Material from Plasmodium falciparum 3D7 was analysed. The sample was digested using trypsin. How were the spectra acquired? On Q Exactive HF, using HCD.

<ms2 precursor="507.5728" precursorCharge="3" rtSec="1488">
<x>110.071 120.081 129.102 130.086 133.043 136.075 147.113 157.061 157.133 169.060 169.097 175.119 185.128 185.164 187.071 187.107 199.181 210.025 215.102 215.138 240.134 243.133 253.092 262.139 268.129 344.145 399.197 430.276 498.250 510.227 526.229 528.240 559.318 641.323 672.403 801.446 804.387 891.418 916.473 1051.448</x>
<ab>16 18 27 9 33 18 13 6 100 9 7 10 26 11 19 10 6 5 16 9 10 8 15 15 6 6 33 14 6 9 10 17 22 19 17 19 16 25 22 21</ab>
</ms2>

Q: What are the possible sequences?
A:
* ALEGVC(cam)SYLEHDK: 99%

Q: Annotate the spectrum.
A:
| m/z | ion |
|---|---|
| 147.113 | y1 |
| 262.139 | y2 |
| 399.197 | y3 |
| 528.240 | y4 |
| 641.323 | y5 |
| 804.387 | y6 |
| 891.418 | y7 |
| 1051.448 | y8 |
| 526.229 | y8++ |
| 185.128 | b2 |
| 129.102 | y1-H2O |
| 130.086 | y1-NH3 |
| 510.227 | y4-H2O |
| 157.133 | a2 |
| 169.060 | int EG-H2O |
| 187.071 | int EG |
| 215.138 | int LE-CO |
| 243.133 | int LE |
| 253.092 | int HD |
| 110.071 | imm H |
| 133.043 | imm C(cam) |
| 136.075 | imm Y |